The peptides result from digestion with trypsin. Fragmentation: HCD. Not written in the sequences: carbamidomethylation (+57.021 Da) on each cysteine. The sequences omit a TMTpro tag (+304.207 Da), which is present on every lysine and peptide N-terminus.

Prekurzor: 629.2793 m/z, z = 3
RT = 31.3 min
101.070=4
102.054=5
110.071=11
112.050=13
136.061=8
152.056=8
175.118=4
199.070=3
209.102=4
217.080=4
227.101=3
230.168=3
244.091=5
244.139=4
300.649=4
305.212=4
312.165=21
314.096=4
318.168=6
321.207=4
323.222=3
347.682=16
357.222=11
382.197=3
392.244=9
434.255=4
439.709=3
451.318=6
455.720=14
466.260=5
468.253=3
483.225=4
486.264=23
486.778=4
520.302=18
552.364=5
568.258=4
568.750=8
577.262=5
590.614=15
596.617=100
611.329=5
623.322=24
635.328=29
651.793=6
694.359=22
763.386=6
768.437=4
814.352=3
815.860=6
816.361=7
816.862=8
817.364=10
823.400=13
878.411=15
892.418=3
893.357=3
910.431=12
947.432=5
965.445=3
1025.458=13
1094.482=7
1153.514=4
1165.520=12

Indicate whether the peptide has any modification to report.
Modified: yes (phosphorylation on S12).

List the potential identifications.
SQDQDSEAHELS(ph)R
Match confidence: confident, 99%
Competing matches: none

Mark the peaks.
Imm-Q	101.07
Imm-E	102.05
Imm-H	110.07
y1	175.12
int(SE-H2O)	199.07
int(AH)	209.10
int(SE)	217.08
int(QD)	244.09
y2-H3PO4	244.14
intact tag	305.21
y5-H3PO4^2	312.17
y6-H3PO4^2	347.68
y3-H3PO4	357.22
b1	392.24
y8-H3PO4^2	455.72
y4-H3PO4	486.26
b2	520.30
y10-H3PO4^2	577.26
precursor-H3PO4^3	596.62
y5-H3PO4	623.32
b3	635.33
b9^2	651.79
y6-H3PO4	694.36
b4	763.39
y7-H3PO4	823.40
b5	878.41
y8-H3PO4	910.43
b6-H2O	947.43
b6	965.45
y9-H3PO4	1025.46
b7	1094.48
y10-H3PO4	1153.51
b8	1165.52

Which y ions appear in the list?
y1.

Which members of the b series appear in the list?
b1, b2, b3, b4, b5, b6, b7, b8 and b9.